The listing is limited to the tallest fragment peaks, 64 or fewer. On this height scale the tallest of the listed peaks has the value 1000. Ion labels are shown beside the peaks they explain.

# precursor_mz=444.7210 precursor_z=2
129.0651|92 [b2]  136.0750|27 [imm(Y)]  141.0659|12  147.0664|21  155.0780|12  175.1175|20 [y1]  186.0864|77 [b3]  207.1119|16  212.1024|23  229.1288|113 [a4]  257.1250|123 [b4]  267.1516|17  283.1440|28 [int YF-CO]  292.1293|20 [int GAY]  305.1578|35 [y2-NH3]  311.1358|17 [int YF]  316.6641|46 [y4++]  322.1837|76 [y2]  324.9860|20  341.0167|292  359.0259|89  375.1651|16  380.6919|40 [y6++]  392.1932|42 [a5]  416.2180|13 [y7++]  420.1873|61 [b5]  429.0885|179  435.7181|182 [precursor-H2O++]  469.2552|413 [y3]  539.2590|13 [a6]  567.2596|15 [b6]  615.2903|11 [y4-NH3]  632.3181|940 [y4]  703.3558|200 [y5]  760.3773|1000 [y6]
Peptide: GAGAYFFR [0.99]
Mods: none | Chemical formula: C43H57N11O10 | Error: -1.7 ppm | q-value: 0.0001 | Observed mass: 887.427 Da

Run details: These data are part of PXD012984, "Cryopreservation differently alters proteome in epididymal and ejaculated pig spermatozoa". The specimen is from Sus scrofa domesticus. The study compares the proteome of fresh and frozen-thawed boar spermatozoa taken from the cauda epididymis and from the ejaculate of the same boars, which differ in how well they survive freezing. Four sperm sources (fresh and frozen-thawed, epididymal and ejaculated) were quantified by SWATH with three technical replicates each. Digestion of the proteins employed trypsin. Spectra were acquired on TripleTOF 5600.